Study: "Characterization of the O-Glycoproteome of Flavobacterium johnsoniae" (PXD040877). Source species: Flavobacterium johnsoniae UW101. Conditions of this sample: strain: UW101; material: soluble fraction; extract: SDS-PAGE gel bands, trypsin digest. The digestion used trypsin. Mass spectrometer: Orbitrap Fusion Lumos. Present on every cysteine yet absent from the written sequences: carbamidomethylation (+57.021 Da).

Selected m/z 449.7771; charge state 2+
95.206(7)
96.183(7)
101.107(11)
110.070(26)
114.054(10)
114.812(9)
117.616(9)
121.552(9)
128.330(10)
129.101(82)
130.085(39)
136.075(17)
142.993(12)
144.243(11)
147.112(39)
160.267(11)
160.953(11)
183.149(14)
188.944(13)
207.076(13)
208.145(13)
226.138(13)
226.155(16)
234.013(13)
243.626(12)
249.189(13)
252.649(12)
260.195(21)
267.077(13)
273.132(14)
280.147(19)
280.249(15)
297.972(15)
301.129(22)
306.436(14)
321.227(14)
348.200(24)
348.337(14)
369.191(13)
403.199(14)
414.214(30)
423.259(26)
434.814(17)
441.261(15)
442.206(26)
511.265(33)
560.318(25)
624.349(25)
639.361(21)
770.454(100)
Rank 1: KPIHYLK 0.99
Mods: none | Elemental formula: C44H71N11O9 | Precursor error: -4.4 ppm | Share of listed intensity explained: 59% | Backbone bonds with an ion: 6 of 6 | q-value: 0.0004 | Source protein: Translocation and assembly module TamB C-terminal domain-containing protein (Fjoh_1899, A5FIP0) | Organism: Flavobacterium johnsoniae | Neutral mass: 897.540 Da | Order not shown by the fragments: none
Ions assigned:
y1+ 147.112
y2+ 260.195
y3+ 423.259
y4+ 560.318
y6+ 770.454
b2+ 226.155
b5+ 639.361
y1-H2O+ 129.101
y1-NH3+ 130.085
b2-H2O+ 208.145
b3-H2O+ 321.227
a1+ 101.107
p-NH3++ 441.261
internal-PIH 348.200
internal-IHY 414.214
internal-PIHY 511.265
internal-PIHYL 624.349
immonium H 110.070
immonium Y 136.075